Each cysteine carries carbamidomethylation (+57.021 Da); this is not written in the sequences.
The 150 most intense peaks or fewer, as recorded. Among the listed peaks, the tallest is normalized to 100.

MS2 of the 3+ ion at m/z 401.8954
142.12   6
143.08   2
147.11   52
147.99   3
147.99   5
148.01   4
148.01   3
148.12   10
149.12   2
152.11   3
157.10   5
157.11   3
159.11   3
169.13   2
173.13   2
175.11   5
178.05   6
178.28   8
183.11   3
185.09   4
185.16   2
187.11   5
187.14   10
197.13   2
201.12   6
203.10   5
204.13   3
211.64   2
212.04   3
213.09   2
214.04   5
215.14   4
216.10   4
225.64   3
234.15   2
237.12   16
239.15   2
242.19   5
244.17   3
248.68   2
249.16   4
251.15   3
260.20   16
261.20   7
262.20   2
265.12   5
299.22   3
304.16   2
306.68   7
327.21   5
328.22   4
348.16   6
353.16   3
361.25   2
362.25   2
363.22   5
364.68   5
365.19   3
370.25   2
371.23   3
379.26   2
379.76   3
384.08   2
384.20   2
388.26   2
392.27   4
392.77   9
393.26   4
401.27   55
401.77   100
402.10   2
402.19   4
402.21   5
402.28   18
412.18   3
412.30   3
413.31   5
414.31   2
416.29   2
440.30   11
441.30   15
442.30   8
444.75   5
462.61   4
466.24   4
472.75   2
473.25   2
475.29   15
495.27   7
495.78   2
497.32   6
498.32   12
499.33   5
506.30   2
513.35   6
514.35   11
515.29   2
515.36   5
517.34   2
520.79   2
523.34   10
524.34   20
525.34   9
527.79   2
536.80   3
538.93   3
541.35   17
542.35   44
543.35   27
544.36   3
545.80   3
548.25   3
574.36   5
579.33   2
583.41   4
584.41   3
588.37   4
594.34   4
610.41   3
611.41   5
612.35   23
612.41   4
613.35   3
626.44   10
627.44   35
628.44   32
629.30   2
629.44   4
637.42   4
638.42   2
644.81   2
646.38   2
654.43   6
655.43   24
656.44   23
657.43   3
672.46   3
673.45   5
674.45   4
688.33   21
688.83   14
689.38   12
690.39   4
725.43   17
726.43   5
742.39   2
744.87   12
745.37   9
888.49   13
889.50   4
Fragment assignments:
147.11 y1
612.35 y5
725.43 y6
260.20 y2
475.29 y4
888.49 y7
187.14 a2
495.27 y8 2+
306.68 y5 2+
726.43 y6 isotope
444.75 y7 2+
363.22 y6 2+
242.19 y2-H2O
889.50 y7 isotope
215.14 b2
594.34 y5-H2O
466.24 internal-LHSQ
371.23 y3-NH3
545.80 y9 2+
613.35 y5 isotope
536.80 y9-H2O 2+
353.16 internal-HSQ
388.26 y3
473.25 b8 2+ isotope
472.75 b8 2+
197.13 b2-H2O
370.25 y3-H2O
495.78 y8 2+ isotope
Peptide: LTTYLHSQLK - near certain, 99%
PTMs: none
Calculated mass: 1202.6659 Da
Precursor mass error: -1.3 ppm
Matched intensity: 20%
Protein: Protein WWC2 (WWC2, Q6AWC2)
Observed mass: 1202.664 Da
Residues the ladder does not order: none
Probably mixed in: RGILTLK [z=2] - b3 327.21, y3 361.25, b4 440.30, b5 541.35, b6 654.43

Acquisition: The study's record names Homo sapiens and Mus musculus. The sample: genotype: JMJD5 catalytically dead mutant. Cleavage enzyme: trypsin. MS/MS on Orbitrap Fusion Lumos, fragmentation by HCD.